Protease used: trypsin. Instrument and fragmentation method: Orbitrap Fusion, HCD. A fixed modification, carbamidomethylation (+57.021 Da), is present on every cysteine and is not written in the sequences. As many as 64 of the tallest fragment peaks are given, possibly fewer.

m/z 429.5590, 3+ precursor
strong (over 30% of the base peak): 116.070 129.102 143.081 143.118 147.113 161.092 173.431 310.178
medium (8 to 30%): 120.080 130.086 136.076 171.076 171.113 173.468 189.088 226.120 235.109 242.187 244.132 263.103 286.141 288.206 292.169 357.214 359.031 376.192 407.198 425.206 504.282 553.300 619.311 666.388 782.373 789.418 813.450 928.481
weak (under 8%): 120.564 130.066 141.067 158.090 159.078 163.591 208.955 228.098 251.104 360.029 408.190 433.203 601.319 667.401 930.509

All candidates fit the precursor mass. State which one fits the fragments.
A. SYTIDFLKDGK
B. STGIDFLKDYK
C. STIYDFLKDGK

B, sequence STGIDFLKDYK. Totals of matched b and y ions: 2 for A, 8 for B and 2 for C.

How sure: 0.99
Fragment assignments: 147.113: y1, 310.178: y2, 425.206: y3, 553.300: y4, 666.388: y5, 813.450: y6, 928.481: y7, 189.088: b2, 129.102: y1-H2O, 130.086: y1-NH3, 292.169: y2-H2O, 407.198: y3-H2O, 171.076: b2-H2O, 228.098: b3-H2O, 161.092: a2, 286.141: int GID, 357.214: int LKD, 504.282: int DFLK, 120.080: immonium F, 136.076: immonium Y